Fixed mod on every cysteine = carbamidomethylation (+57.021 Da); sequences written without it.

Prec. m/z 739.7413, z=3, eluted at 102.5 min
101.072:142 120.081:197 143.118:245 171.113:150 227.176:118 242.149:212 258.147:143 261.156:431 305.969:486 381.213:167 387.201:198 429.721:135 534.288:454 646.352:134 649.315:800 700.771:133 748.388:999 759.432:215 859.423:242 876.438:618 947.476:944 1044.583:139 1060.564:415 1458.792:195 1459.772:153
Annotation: {"y3 +GGK": 261.156, "y6 +SSV": 534.288, "y7 +D": 649.315, "y8 +V": 748.388, "y9 +Q": 876.438, "y10 +A": 947.476, "y11 +L": 1060.564, "y15": 1458.792, "b2 +GI": 171.113, "b3 +S": 258.147, "b6 +FIQ": 646.352, "b7 +I": 759.432, "b10 +PTS": 1044.583, "y9-NH3": 859.423, "y9-H2O²⁺": 429.721, "b4-H2O": 387.201, "a2": 143.118, "LL internal": 227.176, "IQ internal": 242.149, "Q immonium": 101.072, "F immonium": 120.081}
Best candidate: GISFIQIPTSLLAQVDSSVGGK (0.99)
PTMs: none | Molecular formula: C99H165N25O32 | Theoretical neutral mass: 2216.2052 Da | Precursor error: -1.4 ppm | Explained intensity: 88% | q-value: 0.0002 | Protein: 3-dehydroquinate synthase (aroB, Q187E4) | Measured neutral mass: 2216.202 Da | Residues whose order the peaks leave open: G1-I2, F4-Q6, P8-S10, S17-V19, G20-K22

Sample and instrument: The sample under study is from Clostridioides difficile 630. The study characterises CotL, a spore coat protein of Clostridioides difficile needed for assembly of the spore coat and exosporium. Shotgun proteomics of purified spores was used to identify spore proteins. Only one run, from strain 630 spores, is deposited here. Sample details: strain: 630; material: spores; extract: total spore proteins, urea 8 M. The protein sample was treated with trypsin for digestion. Acquisition: HCD on Q Exactive HF.